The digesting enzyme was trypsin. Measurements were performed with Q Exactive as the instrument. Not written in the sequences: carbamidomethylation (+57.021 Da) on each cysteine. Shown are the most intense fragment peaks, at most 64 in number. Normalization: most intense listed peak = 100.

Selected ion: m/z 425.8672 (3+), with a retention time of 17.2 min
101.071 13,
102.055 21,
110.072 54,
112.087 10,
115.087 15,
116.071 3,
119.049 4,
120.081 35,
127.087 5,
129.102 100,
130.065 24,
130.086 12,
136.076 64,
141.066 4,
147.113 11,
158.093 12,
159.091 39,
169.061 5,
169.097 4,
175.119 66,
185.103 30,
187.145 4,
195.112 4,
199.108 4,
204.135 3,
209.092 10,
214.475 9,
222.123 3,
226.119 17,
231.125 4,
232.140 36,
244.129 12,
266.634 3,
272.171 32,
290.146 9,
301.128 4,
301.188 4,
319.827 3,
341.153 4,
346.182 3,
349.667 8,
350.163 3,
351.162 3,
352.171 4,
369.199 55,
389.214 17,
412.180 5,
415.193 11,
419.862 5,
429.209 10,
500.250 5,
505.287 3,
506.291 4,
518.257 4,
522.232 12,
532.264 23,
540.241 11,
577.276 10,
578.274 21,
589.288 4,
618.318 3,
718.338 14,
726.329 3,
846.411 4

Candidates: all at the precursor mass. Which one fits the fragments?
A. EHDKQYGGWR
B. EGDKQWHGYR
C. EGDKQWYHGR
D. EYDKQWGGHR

The answer is C.

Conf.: 99%
Identified fragments:
m/z 175.12: y1
m/z 136.08: immonium Y
m/z 369.20: y3
m/z 110.07: immonium H
m/z 159.09: immonium W
m/z 232.14: y2
m/z 185.10: y3++
m/z 532.26: y4
m/z 102.06: a1
m/z 718.34: y5
m/z 101.07: immonium Q
m/z 244.13: DK internal
m/z 158.09: y1-NH3
m/z 540.24: b5-H2O
m/z 415.19: y6-NH3++
m/z 429.21: GDKQ internal
m/z 112.09: immonium R-NH3
m/z 169.06: b2-H2O
m/z 419.86: prec-H2O+++
m/z 412.18: b4-H2O
m/z 301.13: YH internal
m/z 352.17: y3-NH3
m/z 846.41: y6
m/z 726.33: b6-H2O
m/z 351.16: y5-NH3++
m/z 266.63: y4++